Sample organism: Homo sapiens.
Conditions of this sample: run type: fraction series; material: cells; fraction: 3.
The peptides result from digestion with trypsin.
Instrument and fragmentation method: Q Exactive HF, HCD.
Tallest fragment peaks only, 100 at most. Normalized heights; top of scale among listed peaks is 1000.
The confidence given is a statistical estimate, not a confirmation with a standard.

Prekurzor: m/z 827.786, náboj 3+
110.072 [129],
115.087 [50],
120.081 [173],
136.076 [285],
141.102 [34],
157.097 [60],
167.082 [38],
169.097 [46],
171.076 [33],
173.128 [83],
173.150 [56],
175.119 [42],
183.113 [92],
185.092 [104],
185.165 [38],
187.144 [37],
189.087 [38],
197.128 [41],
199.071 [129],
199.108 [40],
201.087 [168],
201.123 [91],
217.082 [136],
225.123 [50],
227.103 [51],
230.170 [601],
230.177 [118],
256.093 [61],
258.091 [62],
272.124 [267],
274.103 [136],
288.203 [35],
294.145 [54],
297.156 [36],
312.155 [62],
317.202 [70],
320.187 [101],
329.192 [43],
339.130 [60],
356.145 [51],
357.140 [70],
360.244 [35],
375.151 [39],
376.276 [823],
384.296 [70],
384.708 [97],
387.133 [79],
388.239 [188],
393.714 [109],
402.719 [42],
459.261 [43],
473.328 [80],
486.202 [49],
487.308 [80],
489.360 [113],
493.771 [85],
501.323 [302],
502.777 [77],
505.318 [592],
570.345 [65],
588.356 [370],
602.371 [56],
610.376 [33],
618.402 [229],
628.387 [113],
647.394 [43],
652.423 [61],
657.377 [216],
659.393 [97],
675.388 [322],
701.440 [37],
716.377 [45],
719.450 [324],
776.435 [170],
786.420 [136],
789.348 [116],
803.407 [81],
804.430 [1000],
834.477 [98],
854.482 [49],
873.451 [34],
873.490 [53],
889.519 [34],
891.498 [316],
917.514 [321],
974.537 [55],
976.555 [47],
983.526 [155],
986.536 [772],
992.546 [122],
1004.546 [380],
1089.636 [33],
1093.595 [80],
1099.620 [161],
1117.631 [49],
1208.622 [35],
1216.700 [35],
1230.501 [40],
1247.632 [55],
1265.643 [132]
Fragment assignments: 804.43 [b6], 376.28 [y1], 986.54 [b8-H2O], 230.17 [tag ion], 505.32 [y2], 1004.55 [b8], 588.36 [b4], 719.45 [y4], 675.39 [b5], 917.51 [b7], 891.50 [y6], 501.32 [b3], 272.12 [internal VGD], 618.40 [y3], 657.38 [b5-H2O], 388.24 [b2], 776.44 [a6], 1099.62 [b9-H2O], 217.08 [internal SE], 274.10 [internal GDT], 786.42 [b6-H2O], 1265.64 [y10], 199.07 [internal SE-H2O], 992.55 [y7], 834.48 [y5], 183.11 [internal LS-H2O], 201.12 [internal LS], 173.13 [internal LS-CO], 487.31 [y2-H2O], 473.33 [a3], 1093.60 [y8], 317.20 [b1], 570.35 [b4-H2O], 256.09 [internal GDT-H2O], 157.10 [internal VG], 1247.63 [y10-H2O], 974.54 [y7-H2O], 873.49 [y6-H2O], 1117.63 [b9], 976.56 [a8], 647.39 [a5], 375.15 [internal GDTT], 189.09 [internal SE-CO], 701.44 [y4-H2O], 1208.62 [y9], 360.24 [a2], 1216.70 [b10], 889.52 [a7], 1089.64 [a9]
Match: (tmt)-SALSSELSLVGDTTGDTLEK(tmt) (prob. 99%)
Mods: a TMT 6/10/11-plex tag on the N-terminus and a TMT 6/10/11-plex tag on K20
Monoisotopic mass: 2480.3263 Da
Share of listed intensity explained: 72%
Bond coverage: 19 of 19
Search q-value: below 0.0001
Order taken from the database: none